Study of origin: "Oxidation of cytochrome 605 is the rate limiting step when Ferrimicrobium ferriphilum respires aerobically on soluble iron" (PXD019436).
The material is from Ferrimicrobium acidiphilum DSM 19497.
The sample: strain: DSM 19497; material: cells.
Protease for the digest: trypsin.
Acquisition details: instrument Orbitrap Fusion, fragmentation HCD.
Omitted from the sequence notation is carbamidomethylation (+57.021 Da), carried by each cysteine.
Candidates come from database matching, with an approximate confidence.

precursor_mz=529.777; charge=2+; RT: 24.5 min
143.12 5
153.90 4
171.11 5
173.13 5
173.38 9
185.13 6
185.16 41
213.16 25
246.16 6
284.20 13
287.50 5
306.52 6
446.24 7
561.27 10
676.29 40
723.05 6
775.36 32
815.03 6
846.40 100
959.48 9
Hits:
1. VLAVN(deam)DAEAR, 99%
Molecular formula: C44H75N13O17
Cleavages seen: 7 of 9
Species: Ferrimicrobium acidiphilum
Assigned peaks: 143.12 is internal AV-28 | 171.11 is internal AV | 185.13 is internal LA | 185.16 is a2 | 213.16 is b2 | 246.16 is y2 | 284.20 is b3 | 446.24 is y4 | 561.27 is y5 | 676.29 is y6 | 775.36 is y7 | 846.40 is y8 | 959.48 is y9